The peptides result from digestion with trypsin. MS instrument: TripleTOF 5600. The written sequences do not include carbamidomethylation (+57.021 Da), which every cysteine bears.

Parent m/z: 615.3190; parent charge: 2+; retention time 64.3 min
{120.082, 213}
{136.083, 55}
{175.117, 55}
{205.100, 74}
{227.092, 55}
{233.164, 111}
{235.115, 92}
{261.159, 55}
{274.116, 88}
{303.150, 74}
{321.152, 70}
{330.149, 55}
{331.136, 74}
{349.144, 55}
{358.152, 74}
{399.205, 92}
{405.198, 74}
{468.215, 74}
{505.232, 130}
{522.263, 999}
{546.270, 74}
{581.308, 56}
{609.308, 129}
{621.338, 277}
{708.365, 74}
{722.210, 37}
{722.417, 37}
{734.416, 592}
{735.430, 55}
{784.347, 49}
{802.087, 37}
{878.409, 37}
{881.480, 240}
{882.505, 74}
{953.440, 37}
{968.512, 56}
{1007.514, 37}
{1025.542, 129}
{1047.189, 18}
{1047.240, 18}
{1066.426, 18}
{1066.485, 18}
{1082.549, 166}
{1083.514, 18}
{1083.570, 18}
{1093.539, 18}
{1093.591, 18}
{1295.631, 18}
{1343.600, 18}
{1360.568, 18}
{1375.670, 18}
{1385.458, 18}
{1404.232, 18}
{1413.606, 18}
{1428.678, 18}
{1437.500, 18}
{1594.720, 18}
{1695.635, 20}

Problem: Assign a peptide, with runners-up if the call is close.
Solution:
* FGGSFLVPSYR	99%

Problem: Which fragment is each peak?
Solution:
m/z 175.117: y1 +R
m/z 522.263: y4 +PSY
m/z 621.338: y5 +V
m/z 734.416: y6 +L
m/z 881.480: y7 +F
m/z 968.512: y8 +S
m/z 1025.542: y9 +G
m/z 1082.549: y10 +G
m/z 205.100: b2 +FG
m/z 349.144: b4 +GS
m/z 609.308: b6 +FL
m/z 708.365: b7 +V
m/z 321.152: y2-NH3
m/z 505.232: y4-NH3
m/z 1007.514: y9-H2O
m/z 331.136: b4-H2O
m/z 581.308: a6
m/z 233.164: internal-FL-CO
m/z 261.159: internal-FL
m/z 120.082: F immonium